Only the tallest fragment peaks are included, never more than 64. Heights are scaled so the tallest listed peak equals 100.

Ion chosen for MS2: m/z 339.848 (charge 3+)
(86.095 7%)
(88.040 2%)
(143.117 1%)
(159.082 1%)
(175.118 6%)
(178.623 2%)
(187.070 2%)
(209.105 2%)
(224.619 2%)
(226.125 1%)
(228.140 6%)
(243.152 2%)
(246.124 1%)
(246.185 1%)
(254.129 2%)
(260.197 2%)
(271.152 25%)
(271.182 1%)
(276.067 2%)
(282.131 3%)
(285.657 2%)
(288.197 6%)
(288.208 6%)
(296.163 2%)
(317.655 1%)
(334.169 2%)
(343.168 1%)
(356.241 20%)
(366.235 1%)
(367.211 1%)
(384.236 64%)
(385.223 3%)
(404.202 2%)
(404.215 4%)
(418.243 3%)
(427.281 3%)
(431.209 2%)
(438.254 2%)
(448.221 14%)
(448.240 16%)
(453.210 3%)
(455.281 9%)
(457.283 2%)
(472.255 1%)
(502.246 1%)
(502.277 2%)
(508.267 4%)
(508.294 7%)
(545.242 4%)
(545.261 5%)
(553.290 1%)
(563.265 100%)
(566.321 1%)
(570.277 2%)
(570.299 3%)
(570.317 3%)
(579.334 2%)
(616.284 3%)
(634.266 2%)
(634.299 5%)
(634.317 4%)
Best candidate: RNLADC(+57.02)LR
Confidence: 0.99
Modifications: carbamidomethylation on C6
Theoretical neutral mass: 1016.5185 Da
Matched intensity: 77%
Backbone bonds with an ion: 7 of 7
From protein: Proteasome subunit beta type-2 (PSMB2, P49721)
Protein positions: 86-93
Species: Homo sapiens
Observed mass: 1016.522 Da
Residues whose order the peaks leave open: none
Fragment matches:
175.118 y_1
288.208 y_2
448.240 y_3
224.619 y_3++
563.265 y_4
282.131 y_4++
634.299 y_5
317.655 y_5++
431.209 y_7++
271.152 b_2
384.236 b_3
455.281 b_4
228.140 b_4++
570.299 b_5
285.657 b_5++
545.242 y_4-H2O
616.284 y_5-H2O
254.129 b_2-NH3
367.211 b_3-NH3
438.254 b_4-NH3
243.152 a_2
356.241 a_3
427.281 a_4
334.169 prec-NH3+++
187.070 internal-AD
276.067 internal-DC(+57.02)
86.095 Imm-L/I
88.040 Imm-D

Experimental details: The specimen is from Homo sapiens. Experimental condition: material: induced pluripotent stem cells; strain: 32R1-P32. Proteins were subjected to digestion with trypsin. What were the spectra measured on? TripleTOF 5600.